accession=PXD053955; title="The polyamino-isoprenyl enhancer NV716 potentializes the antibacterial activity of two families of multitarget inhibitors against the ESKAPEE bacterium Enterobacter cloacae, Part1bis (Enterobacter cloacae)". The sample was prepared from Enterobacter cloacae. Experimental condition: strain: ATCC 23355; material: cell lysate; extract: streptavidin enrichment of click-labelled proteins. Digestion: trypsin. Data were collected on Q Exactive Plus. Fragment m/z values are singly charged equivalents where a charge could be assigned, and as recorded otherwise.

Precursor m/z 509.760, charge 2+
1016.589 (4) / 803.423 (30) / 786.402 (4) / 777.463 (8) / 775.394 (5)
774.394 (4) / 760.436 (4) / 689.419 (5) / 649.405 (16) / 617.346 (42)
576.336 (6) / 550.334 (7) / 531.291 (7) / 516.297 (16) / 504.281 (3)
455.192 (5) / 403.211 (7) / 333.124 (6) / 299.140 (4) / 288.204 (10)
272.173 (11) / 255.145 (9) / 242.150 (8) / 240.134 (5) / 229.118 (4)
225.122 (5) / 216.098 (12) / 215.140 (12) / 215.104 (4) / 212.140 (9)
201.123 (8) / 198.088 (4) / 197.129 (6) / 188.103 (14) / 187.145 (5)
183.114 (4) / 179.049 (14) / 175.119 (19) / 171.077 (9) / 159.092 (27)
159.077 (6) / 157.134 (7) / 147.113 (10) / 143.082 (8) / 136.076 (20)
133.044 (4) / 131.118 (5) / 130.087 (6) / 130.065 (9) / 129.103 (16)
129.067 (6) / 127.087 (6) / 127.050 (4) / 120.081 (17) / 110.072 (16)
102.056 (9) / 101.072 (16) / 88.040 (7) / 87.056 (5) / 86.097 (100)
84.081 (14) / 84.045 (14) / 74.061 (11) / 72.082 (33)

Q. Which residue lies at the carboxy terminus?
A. Arginine, i.e. R.

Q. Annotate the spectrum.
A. 175.119 y1 +R; 272.173 y2 +P; 403.211 y3 +M; 516.297 y4 +L; 617.346 y5 +T; 803.423 y6 +W; 216.098 b2 +NT; 255.145 y2-NH3; 786.402 y6-NH3; 198.088 b2-H2O; 87.056 a1; 188.103 a2; 187.145 TL-CO internal; 197.129 TL-H2O internal; 215.140 TL internal; 74.061 imm. T; 86.097 imm. L/I; 159.092 imm. W

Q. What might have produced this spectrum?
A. {"NTWTLMPR": 0.99}

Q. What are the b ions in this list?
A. b2.

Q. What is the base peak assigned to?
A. Assignment for m/z 86.097: imm. L/I, i.e. the immonium ion of leucine or isoleucine.

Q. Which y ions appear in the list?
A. y1, y2, y3, y4, y5 and y6.